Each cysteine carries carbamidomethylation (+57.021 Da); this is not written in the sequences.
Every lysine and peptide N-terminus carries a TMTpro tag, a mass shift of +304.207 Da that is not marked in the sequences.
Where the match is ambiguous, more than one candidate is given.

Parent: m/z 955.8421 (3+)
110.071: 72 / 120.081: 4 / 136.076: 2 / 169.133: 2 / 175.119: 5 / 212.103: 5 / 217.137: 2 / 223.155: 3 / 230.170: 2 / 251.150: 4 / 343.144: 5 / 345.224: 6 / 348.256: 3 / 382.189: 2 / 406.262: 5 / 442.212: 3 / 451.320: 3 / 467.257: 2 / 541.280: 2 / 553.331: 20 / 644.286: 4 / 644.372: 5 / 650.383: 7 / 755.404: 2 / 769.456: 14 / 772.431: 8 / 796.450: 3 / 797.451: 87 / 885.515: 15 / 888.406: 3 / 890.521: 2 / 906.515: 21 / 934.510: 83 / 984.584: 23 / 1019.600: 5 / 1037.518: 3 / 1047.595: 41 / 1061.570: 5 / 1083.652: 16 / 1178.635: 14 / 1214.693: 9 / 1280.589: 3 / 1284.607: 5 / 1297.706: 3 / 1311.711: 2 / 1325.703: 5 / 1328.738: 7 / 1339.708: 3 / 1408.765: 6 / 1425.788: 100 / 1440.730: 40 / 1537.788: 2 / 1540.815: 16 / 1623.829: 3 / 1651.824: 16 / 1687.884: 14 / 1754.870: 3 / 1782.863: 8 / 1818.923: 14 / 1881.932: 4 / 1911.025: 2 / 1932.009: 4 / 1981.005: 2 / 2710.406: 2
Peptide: TFPFHLMFDPNMVVLQLGEGLR
Chance of being right: 99%
Modified residues: only the fixed ones
Theoretical neutral mass: 2864.5042 Da
Share of listed intensity explained: 94%
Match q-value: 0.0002
Protein match: Guanylate cyclase soluble subunit alpha-2 (Gucy1a2, Q9WVI4)
Location: 324-345
Ion assignments:
ion	m/z
y1 +R	175.119
y3 +GL	345.224
y6 +LGE	644.372
y7 +Q	772.431
y8 +L	885.515
y9 +V	984.584
y10 +V	1083.652
y11 +M	1214.693
y12 +N	1328.738
y13 +P	1425.788
y14 +D	1540.815
y15 +F	1687.884
y16 +M	1818.923
y17 +L	1932.009
b1 +T	406.262
b2 +F	553.331
b3 +P	650.383
b4 +F	797.451
b5 +H	934.510
b6 +L	1047.595
b7 +M	1178.635
b8 +F	1325.703
b9 +D	1440.730
b10 +P	1537.788
b11 +N	1651.824
b12 +M	1782.863
b13 +V	1881.932
b14 +V	1981.005
y7-17	755.404
y12-17	1311.711
y13-17	1408.765
a4	769.456
a5	906.515
a6	1019.600
a8	1297.706
a11	1623.829
a12	1754.870
internal-PN	212.103
internal-HL-28	223.155
internal-HL	251.150
internal-PNM	343.144
internal-PFH	382.189
internal-PNMV	442.212
internal-PNMVV	541.280
immonium H	110.071
immonium F	120.081

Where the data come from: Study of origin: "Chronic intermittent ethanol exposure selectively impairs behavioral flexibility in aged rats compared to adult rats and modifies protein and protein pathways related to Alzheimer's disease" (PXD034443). The sample was prepared from Rattus norvegicus. Recorded for this sample: material: hippocampus; time: young adult (8 weeks old at start); tmt mix: ethanol gavage and water gavage rats; fraction: 23. Protease: trypsin. What were the spectra measured on? Q Exactive HF.